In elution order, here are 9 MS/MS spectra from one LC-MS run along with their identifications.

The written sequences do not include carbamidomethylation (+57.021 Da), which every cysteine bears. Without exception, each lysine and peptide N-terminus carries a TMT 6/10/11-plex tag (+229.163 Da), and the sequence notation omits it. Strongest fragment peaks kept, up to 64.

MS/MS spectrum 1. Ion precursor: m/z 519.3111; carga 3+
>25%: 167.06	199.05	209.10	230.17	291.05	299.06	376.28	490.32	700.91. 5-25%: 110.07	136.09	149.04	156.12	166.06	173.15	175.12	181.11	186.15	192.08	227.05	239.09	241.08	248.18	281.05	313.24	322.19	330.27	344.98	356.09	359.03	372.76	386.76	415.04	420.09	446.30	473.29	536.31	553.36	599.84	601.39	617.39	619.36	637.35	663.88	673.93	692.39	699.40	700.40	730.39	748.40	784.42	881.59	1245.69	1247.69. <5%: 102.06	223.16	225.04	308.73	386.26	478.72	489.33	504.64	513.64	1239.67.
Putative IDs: {"GKQFTCK": "90%"}
Modified residues: only the fixed ones
Chemical formula: C61[13C]12H121N14[15N]3O17S
Theoretical neutral mass: 1554.9161 Da
Matched intensity: 17%
Cleavages seen: 4 of 6
Order taken from the database: G1-Q3
Matched peaks: cleaved tag at 230.17, y1 at 376.28, b3(2+) at 386.76, prec-NH3(3+) at 513.64, y2 at 536.31, y3 at 637.35, y4 at 784.42

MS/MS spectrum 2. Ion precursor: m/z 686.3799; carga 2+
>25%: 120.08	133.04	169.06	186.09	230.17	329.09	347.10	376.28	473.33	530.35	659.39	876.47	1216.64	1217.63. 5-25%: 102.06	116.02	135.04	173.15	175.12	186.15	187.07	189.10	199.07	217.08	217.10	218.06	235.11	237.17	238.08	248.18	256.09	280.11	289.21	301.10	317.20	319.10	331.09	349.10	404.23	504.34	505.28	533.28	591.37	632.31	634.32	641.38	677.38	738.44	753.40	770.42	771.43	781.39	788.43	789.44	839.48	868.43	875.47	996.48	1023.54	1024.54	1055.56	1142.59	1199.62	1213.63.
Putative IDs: {"SSETFSQK": "99%"}
Modified residues: only the fixed ones
Chemical formula: C54[13C]8H100N12[15N]2O20
Theoretical neutral mass: 1370.7447 Da
Matched intensity: 28%
Cleavages seen: 7 of 7
Order taken from the database: none
Matched peaks: imm(E) at 102.06, imm(F) at 120.08, cleaved tag at 230.17, a1 at 289.21, b1 at 317.20, y1 at 376.28, b2 at 404.23, y2 at 504.34, a3 at 505.28, b3 at 533.28, y3 at 591.37, b4 at 634.32, prec-H2O(2+) at 677.38, y4 at 738.44, a5 at 753.40, b5 at 781.39, y5 at 839.48, b6 at 868.43, b7 at 996.48, y7 at 1055.56

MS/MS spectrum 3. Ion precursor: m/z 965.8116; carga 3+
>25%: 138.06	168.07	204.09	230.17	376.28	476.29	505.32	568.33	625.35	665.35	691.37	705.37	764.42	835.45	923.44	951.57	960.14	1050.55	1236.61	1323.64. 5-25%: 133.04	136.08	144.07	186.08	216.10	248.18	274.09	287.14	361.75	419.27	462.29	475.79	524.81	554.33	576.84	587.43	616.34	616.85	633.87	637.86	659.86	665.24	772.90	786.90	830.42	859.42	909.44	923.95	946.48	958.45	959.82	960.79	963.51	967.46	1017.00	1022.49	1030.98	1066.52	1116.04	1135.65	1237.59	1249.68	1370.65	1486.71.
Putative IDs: {"KYSNPSNCYSGESQAVCEK": "99%"}
Modified residues: only the fixed ones
Chemical formula: C114[13C]12H198N29[15N]3O41S2
Theoretical neutral mass: 2894.4147 Da
Matched intensity: 70%
Cleavages seen: 16 of 18
Protein: Alpha-2-macroglobulin (A2M, A0A8C0PDB0)
Taxon: Canis lupus
Order taken from the database: Y2-S3, G11-E12
Matched peaks: imm(C(cam)) at 133.04, imm(Y) at 136.08, int(SQ) at 216.10, cleaved tag at 230.17, int(SQA) at 287.14, y1 at 376.28, b3(2+) at 419.27, b4(2+) at 476.29, y2 at 505.32, b5(2+) at 524.81, b6(2+) at 568.33, b1 at 587.43, b7-H2O(2+) at 616.34, b7-NH3(2+) at 616.85, b7(2+) at 625.35, y3 at 665.35, b8(2+) at 705.37, y4 at 764.42, b9(2+) at 786.90, b10(2+) at 830.42, y5 at 835.45, b12(2+) at 923.44, y6-NH3 at 946.48, b4 at 951.57, b13-NH3(2+) at 958.45, prec-H2O(3+) at 959.82, prec-NH3(3+) at 960.14, y6 at 963.51, b14-NH3(2+) at 1022.49, b14(2+) at 1030.98, y7 at 1050.55, b15(2+) at 1066.52, b16(2+) at 1116.04, b6 at 1135.65, y9 at 1236.61, b7 at 1249.68, y10 at 1323.64, y11 at 1486.71

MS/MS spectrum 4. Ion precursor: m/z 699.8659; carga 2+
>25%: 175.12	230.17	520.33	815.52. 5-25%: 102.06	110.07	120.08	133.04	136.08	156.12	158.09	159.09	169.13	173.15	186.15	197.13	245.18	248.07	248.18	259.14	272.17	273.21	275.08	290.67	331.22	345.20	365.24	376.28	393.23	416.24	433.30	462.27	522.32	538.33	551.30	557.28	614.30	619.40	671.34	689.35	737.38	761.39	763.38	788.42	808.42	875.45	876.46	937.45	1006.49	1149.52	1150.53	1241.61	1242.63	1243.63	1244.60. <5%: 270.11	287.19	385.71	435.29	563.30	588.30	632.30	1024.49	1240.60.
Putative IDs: {"YASWAESVTR": "90%"}
Modified residues: only the fixed ones
Chemical formula: C60[13C]4H96N15[15N]O19
Theoretical neutral mass: 1397.7142 Da
Matched intensity: 29%
Cleavages seen: 7 of 9
Order taken from the database: A2-S3, V8-T9
Matched peaks: imm(E) at 102.06, imm(Y) at 136.08, y1-NH3 at 158.09, imm(W) at 159.09, y1 at 175.12, cleaved tag at 230.17, y2-NH3 at 259.14, a1 at 365.24, b1 at 393.23, y4 at 462.27, b3 at 551.30, b4 at 737.38, b5 at 808.42, b6 at 937.45, y9 at 1006.49, b7 at 1024.49

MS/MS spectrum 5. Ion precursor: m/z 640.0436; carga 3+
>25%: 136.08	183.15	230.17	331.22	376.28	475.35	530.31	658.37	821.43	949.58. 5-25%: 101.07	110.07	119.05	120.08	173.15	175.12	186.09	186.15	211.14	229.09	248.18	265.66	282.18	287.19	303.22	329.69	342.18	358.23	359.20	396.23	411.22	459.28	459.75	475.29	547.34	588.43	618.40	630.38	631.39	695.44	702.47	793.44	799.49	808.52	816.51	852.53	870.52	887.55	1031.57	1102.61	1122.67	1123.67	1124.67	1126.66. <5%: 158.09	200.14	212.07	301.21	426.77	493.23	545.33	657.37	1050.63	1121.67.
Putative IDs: {"QTAQYPLANNLVK": "99%"}
Modified residues: only the fixed ones
Chemical formula: C81[13C]8H146N20[15N]2O24
Theoretical neutral mass: 1917.1089 Da
Matched intensity: 69%
Cleavages seen: 11 of 12
Protein: Adiponectin B (C1QC, A0A3B0ITT8)
Taxon: Canis lupus
Order taken from the database: P6-L7
Matched peaks: imm(Q) at 101.07, imm(Y) at 136.08, int(AN-CO) at 158.09, int(PL-CO) at 183.15, int(AN) at 186.09, int(PL) at 211.14, int(NN) at 229.09, cleaved tag at 230.17, int(PLA) at 282.18, int(NNL) at 342.18, b1 at 358.23, y1 at 376.28, int(PLAN) at 396.23, b2 at 459.28, y2 at 475.35, b3 at 530.31, y3 at 588.43, a4 at 630.38, b4 at 658.37, y4 at 702.47, a5 at 793.44, y5-NH3 at 799.49, y5 at 816.51, b5 at 821.43, y6-NH3 at 870.52, y6 at 887.55, b7 at 1031.57, b8 at 1102.61

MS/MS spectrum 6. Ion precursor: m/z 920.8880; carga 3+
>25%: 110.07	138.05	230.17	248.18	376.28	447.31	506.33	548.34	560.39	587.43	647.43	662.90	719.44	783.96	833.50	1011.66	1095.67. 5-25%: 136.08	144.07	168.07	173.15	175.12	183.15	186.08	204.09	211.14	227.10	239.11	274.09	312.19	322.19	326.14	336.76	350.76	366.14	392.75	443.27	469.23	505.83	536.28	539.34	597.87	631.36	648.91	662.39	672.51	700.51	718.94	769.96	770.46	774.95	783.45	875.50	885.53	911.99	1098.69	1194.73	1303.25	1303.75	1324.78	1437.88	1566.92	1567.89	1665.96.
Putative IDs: {"KIPVDSPELEVPLTHSIAK": "99%"}
Modified residues: only the fixed ones
Chemical formula: C118[13C]12H217N26[15N]3O35
Theoretical neutral mass: 2759.6406 Da
Matched intensity: 77%
Cleavages seen: 15 of 18
Order taken from the database: P3-D5, P12-L13
Matched peaks: imm(H) at 110.07, int(IP-CO) at 183.15, int(IP) at 211.14, int(PE) at 227.10, cleaved tag at 230.17, int(TH) at 239.11, int(PLT) at 312.19, int(THS) at 326.14, b2(2+) at 350.76, y1 at 376.28, y5(2+) at 392.75, y6(2+) at 443.27, y2 at 447.31, int(PELE) at 469.23, b5(2+) at 506.33, int(PLTHS) at 536.28, y8-H2O(2+) at 539.34, y8(2+) at 548.34, y3 at 560.39, b1 at 587.43, y9(2+) at 597.87, y4 at 647.43, y10(2+) at 662.39, b8(2+) at 662.90, a2 at 672.51, b2 at 700.51, y11(2+) at 718.94, b9(2+) at 719.44, b10-H2O(2+) at 774.95, y12(2+) at 783.45, b10(2+) at 783.96, b11(2+) at 833.50, y14(2+) at 875.50, y6 at 885.53, b5 at 1011.66, y8 at 1095.67, b6 at 1098.69, y9 at 1194.73, b8 at 1324.78, b9 at 1437.88, b10 at 1566.92, b11 at 1665.96

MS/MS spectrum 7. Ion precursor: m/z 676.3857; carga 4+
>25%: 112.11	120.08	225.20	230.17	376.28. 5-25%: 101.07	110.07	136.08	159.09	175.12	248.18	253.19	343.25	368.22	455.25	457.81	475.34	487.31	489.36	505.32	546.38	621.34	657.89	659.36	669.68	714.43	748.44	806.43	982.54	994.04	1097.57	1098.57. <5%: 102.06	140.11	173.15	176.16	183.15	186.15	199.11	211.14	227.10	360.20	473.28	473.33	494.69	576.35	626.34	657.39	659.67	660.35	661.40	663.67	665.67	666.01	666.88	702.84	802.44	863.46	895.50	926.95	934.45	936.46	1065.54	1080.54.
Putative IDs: {"VVEKPSTDLPLGTTFWLGQR": "90%"}
Modified residues: only the fixed ones
Chemical formula: C119[13C]8H202N28[15N]2O34
Theoretical neutral mass: 2701.5209 Da
Matched intensity: 25%
Cleavages seen: 9 of 19
Order taken from the database: V1-K4, P5-D8, P10-L11, G12-T14, G18-Q19
Matched peaks: imm(Q) at 101.07, imm(E) at 102.06, imm(F) at 120.08, imm(W) at 159.09, y1 at 175.12, cleaved tag at 230.17, y3 at 360.20, b4(2+) at 457.81, y4 at 473.28, b8(2+) at 657.89, y5 at 659.36, b9(2+) at 714.43, y6 at 806.43, y9 at 1065.54

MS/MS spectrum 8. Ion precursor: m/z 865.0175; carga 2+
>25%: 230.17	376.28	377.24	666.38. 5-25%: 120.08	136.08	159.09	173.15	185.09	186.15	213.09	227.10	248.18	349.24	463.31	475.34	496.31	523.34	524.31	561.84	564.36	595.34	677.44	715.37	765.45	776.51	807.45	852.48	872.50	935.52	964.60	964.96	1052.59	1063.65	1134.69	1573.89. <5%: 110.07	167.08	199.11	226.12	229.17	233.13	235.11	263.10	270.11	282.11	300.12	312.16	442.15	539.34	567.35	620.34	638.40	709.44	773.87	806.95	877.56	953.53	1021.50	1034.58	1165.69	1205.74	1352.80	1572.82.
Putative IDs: {"FFAAVSTVLTSK": "99%"}
Modified residues: only the fixed ones
Chemical formula: C76[13C]8H135N15[15N]2O21
Theoretical neutral mass: 1728.0228 Da
Matched intensity: 64%
Cleavages seen: 11 of 11
Order taken from the database: none
Matched peaks: imm(F) at 120.08, cleaved tag at 230.17, a1 at 349.24, y1 at 376.28, b1 at 377.24, y2 at 463.31, a2 at 496.31, b2 at 524.31, y3 at 564.36, a3 at 567.35, b3 at 595.34, b4 at 666.38, y4 at 677.44, b5 at 765.45, y5 at 776.51, b6 at 852.48, y6 at 877.56, b7-H2O at 935.52, b7 at 953.53, b8-H2O at 1034.58, b8 at 1052.59, y8 at 1063.65, y9 at 1134.69, b9 at 1165.69, y10 at 1205.74, y11 at 1352.80

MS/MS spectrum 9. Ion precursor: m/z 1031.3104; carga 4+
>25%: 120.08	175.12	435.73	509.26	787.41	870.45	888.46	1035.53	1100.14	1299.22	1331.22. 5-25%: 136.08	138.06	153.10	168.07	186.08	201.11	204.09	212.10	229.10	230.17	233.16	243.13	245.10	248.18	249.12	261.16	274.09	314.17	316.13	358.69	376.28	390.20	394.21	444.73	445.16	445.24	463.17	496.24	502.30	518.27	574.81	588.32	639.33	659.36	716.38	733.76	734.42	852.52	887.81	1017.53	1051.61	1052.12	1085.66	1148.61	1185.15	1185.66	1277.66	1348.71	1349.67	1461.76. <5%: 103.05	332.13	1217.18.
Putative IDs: {"GTEAAGATFLEAIPMSM[Oxidation]PPSVDFNKPFLIIIVDR": "85%", "GTEAAGATFLEAIPM[Oxidation]SMPPSVDFNKPFLIIIVDR": "15%"}
The doubt is over which residue is modified.
Modified residues: oxidation on M17
Chemical formula: C183[13C]8H303N41[15N]2O53S2
Theoretical neutral mass: 4121.1987 Da
Matched intensity: 68%
Cleavages seen: 17 of 33
Order taken from the database: G1-A4, P14-M15, S16-M17, P19-D22, F23-K25, P26-I30, I31-D33
Matched peaks under the best match: imm(F) at 120.08, y1 at 175.12, int(PM-CO) at 201.11, int(PM) at 229.10, cleaved tag at 230.17, int(FL-CO) at 233.16, int(LE) at 243.13, int(M[Oxidation]P) at 245.10, int(TF) at 249.12, int(FL) at 261.16, int(LEA) at 314.17, int(PMS) at 316.13, int(SM[Oxidation]P) at 332.13, int(FLE) at 390.20, int(PMSM[Oxidation]) at 463.17, int(PPSVD) at 496.24, y4 at 502.30, b4 at 588.32, b5 at 659.36, b6 at 716.38, y17(3+) at 733.76, b7 at 787.41, y12(2+) at 852.52, b8-H2O at 870.45, y21(3+) at 887.81, b8 at 888.46, b9-H2O at 1017.53, b9 at 1035.53, y16(2+) at 1051.61, y16(2+) iso1 at 1052.12, y9 at 1085.66, y17(2+) at 1100.14, b10 at 1148.61, y19(2+) at 1217.18, b11 at 1277.66, y21-CH4SO(2+) at 1299.22, y21(2+) at 1331.22, b12 at 1348.71, b13 at 1461.76

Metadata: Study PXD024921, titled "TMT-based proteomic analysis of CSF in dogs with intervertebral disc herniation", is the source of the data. The material is from Canis lupus familiaris. The study profiles cerebrospinal fluid proteins in dogs with intervertebral disc herniation and in healthy control dogs, to find disease-related proteins and pathways. Nine affected and six healthy dogs were labelled with TMT 10-plex across two multiplexed experiments, each including a pooled internal standard. Metabolomics was done separately. Experimental condition: material: cerebrospinal fluid; multiplexed groups: intervertebral disc herniation and healthy control, with pooled internal standard. Enzyme: trypsin. Tandem mass spectra were obtained on Q Exactive Plus.